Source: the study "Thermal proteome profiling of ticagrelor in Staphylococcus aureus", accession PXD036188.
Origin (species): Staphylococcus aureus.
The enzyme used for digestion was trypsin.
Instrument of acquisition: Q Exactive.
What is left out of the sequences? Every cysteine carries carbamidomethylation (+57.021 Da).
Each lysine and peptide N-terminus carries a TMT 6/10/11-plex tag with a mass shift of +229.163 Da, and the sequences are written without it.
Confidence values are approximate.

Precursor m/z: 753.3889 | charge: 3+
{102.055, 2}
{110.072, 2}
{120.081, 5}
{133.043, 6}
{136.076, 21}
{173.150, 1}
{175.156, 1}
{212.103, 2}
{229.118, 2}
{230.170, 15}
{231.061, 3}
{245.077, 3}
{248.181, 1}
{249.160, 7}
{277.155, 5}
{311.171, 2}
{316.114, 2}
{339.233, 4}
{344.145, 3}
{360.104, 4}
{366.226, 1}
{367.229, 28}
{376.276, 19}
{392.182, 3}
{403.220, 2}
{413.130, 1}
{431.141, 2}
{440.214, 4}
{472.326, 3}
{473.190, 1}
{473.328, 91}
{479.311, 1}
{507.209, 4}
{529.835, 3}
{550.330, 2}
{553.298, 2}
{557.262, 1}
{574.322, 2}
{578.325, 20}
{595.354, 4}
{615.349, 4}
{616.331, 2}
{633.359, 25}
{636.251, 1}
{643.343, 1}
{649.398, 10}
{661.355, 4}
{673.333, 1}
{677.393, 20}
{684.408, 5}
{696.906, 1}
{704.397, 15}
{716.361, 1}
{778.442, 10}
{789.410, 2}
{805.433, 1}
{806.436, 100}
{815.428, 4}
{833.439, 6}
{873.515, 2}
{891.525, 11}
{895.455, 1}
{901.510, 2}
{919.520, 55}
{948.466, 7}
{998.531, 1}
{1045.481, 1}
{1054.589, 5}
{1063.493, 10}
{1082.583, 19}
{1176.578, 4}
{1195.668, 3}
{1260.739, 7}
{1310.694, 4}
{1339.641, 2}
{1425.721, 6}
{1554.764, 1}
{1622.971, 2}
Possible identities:
1) HPNVEIYLDDEACPK (confidence 0.99)
Calculated mass: 2257.1455 Da | Precursor error: -0.3 ppm | Matched intensity: 91% | Cleavages seen: 13 of 14 | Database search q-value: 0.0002 | From protein: Glucosamine-6-phosphate deaminase (nagB, P65512) | Position in protein: 227-241 | Taxon: Staphylococcus aureus | Precursor neutral mass: 2257.145 Da
What each peak is: 102.06 Imm-E | 110.07 Imm-H | 133.04 Imm-C(cam) | 136.08 Imm-Y | 212.10 int(PN) | 229.12 int(VE) | 230.17 tag ion | 231.06 int(DD) | 245.08 int(DE) | 249.16 int(IY-28) | 277.16 int(IY) | 311.17 int(PNV) | 316.11 int(DEA) | 339.23 a1 | 344.15 int(LDD) | 360.10 int(DDE) | 367.23 b1 | 376.28 y1 | 392.18 int(YLD) | 431.14 int(DDEA) | 440.21 int(PNVE) | 473.19 int(LDDE) | 473.33 y2 | 507.21 int(YLDD) | 550.33 a3 | 553.30 int(PNVEI) | 578.33 b3 | 615.35 y3-18 | 616.33 y3-17 | 633.36 y3 | 649.40 a4 | 677.39 b4 | 704.40 y4 | 716.36 int(PNVEIY) | 778.44 a5 | 789.41 b5-17 | 806.44 b5 | 815.43 y5-18 | 833.44 y5 | 891.53 a6 | 901.51 b6-18 | 919.52 b6 | 948.47 y6 | 1045.48 y7-18 | 1054.59 a7 | 1063.49 y7 | 1082.58 b7 | 1176.58 y8 | 1195.67 b8 | 1310.69 b9 | 1339.64 y9 | 1425.72 b10 | 1554.76 b11